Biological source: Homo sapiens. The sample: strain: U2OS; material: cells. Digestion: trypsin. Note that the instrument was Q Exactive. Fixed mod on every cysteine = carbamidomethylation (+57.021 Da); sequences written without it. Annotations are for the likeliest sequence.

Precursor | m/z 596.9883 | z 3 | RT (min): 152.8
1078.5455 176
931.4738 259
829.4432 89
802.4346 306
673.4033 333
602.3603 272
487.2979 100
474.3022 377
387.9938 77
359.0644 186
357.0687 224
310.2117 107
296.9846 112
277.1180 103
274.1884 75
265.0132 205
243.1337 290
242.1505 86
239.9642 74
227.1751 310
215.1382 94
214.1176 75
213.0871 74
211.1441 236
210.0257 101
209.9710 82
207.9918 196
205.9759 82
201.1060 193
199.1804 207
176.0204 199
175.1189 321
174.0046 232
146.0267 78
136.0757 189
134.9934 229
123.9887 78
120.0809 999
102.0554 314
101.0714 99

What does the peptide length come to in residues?
Residue count: 15.

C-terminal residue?
R, arginine.

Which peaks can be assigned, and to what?
175.1189 [y1], 274.1884 [y2], 474.3022 [y4], 602.3603 [y5], 673.4033 [y6], 802.4346 [y7], 931.4738 [y8], 1078.5455 [y9], 243.1337 [b2], 829.4432 [y14-H2O^2+], 215.1382 [a2], 242.1505 [internal-IQ], 277.1180 [internal-FE], 101.0714 [Q immonium], 102.0554 [E immonium], 120.0809 [F immonium]

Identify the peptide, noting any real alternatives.
  IEIQNIFEEAQSLVR [99%]

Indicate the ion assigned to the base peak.
m/z 120.0809 is labelled F immonium, which refers to the immonium ion of phenylalanine.

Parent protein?
BAG family molecular chaperone regulator 5 (BAG5, Q9UL15), residues 92 to 106.

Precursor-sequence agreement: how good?
The expected m/z is 596.9879, making the error +0.7 ppm.

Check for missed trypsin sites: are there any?
Count: 0.